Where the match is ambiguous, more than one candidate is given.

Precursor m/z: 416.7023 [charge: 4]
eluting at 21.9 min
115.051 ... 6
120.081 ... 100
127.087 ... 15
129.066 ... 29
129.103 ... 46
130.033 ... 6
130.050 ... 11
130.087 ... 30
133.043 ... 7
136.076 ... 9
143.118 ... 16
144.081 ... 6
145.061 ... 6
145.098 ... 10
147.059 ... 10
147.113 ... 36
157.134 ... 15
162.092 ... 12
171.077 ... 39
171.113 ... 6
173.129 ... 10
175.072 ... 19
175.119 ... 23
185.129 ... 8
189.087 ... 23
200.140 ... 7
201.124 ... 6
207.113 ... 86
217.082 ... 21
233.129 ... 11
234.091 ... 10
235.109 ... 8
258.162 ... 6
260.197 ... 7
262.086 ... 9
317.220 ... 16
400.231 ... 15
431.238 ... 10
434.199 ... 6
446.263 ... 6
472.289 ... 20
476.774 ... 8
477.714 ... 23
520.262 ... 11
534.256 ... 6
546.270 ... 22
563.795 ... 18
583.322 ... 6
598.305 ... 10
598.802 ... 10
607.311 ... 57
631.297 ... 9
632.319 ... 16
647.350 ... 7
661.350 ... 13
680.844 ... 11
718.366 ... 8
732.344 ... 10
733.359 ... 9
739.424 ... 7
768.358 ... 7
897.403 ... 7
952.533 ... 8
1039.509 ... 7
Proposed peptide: TDSFSC[Propionamide]NVRHEGLK, probability 90%
Modifications: propionamide on C6
Bonds covered: 11 of 13
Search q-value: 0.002
Stretches of unproven order: T1-D2, N7-V8
Fragment annotation: y1 147.113, y2 260.197, y3 317.220, y4 446.263, y5 583.322, y6 739.424, y8 952.533, y8++ 476.774, y9++ 563.795, y10++ 607.311, y11++ 680.844, b2 217.082, y1-H2O 129.103, y1-NH3 130.087, y10-H2O++ 598.305, y10-NH3++ 598.802, a2 189.087, immonium F 120.081

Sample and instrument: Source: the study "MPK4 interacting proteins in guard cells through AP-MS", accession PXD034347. The sample was sourced from Arabidopsis thaliana. Sample details: treatment: bait: anti-FLAG immunoprecipitation; extract: anti-FLAG immunoprecipitate. Peptides were produced with trypsin as the protease. Instrument used: Q Exactive. Fragmentation used: HCD.